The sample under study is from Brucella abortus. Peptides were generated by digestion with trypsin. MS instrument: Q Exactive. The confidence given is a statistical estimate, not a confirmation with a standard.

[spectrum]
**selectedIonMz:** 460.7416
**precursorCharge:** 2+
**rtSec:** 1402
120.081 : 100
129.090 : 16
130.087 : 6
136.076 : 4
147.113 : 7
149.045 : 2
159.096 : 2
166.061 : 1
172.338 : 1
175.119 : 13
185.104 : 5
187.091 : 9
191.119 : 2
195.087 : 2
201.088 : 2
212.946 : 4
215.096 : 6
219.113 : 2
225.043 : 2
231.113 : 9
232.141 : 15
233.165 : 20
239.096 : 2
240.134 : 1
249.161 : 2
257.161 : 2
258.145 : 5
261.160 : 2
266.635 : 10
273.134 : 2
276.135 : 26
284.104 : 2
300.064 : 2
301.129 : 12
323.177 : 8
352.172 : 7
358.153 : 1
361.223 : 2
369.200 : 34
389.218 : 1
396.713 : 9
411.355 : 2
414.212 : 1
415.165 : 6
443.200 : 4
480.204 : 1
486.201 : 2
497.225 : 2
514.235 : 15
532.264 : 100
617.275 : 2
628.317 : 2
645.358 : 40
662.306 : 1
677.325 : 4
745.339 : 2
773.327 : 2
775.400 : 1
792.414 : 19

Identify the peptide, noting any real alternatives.
  GAFIYHGR (confidence 99%)

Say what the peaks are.
120.081 [F immonium], 136.076 [Y immonium], 175.119 [y_1], 191.119 [int AF-CO], 195.087 [int HG], 219.113 [int AF], 232.141 [y_2], 233.165 [int FI-CO], 261.160 [int FI], 266.635 [y_4 2+], 273.134 [int YH-CO], 276.135 [b_3], 301.129 [int YH], 323.177 [y_5 2+], 352.172 [y_3-NH3], 358.153 [int YHG], 361.223 [a_4], 369.200 [y_3], 389.218 [b_4], 396.713 [y_6 2+], 414.212 [int IYH], 532.264 [y_4], 628.317 [y_5-NH3], 792.414 [y_6]

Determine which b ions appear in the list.
b3 and b4.

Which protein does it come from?
Large ribosomal subunit protein uL18 (rplR, Q57CS4), residues 98 to 105.

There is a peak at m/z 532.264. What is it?
m/z 532.264: y_4, the last 4 residues (YHGR), charge 1+.